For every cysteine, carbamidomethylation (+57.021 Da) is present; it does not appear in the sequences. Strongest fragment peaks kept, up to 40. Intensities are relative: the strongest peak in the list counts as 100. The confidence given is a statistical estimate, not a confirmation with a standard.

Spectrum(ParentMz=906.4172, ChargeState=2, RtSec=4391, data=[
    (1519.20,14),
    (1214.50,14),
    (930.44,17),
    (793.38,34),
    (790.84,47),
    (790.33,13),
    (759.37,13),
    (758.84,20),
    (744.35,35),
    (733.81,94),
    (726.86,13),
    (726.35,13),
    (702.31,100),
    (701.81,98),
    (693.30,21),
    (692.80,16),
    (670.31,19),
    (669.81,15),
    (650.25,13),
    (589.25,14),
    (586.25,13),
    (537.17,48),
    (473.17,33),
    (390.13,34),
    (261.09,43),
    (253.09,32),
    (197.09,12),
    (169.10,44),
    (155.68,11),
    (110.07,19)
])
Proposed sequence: [Acetyl]-SMEM[Oxidation]LVEHQAHDILT, probability 80%
Observed mass: 1810.820 Da
Ion assignments: immonium H at 110.07, b(2)+ at 261.09, b(3)+ at 390.13, b(4)+ at 537.17, b(5)-CH4SO+ at 586.25, b(5)+ at 650.25, b(12)++ at 733.81, b(13)++ at 790.33, b(10)+ at 1214.50

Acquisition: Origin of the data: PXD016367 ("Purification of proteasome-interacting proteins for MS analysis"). The sample was sourced from Homo sapiens. Conditions of this sample: strain: HCT116; material: cells; genotype: PSMD6-EGFP-3xFLAG knock-in (homozygous); treatment: formaldehyde cross-linking 0.2%; extract: anti-FLAG pull-down, FLAG peptide elution. Digest: trypsin. Measured on Q Exactive (HCD).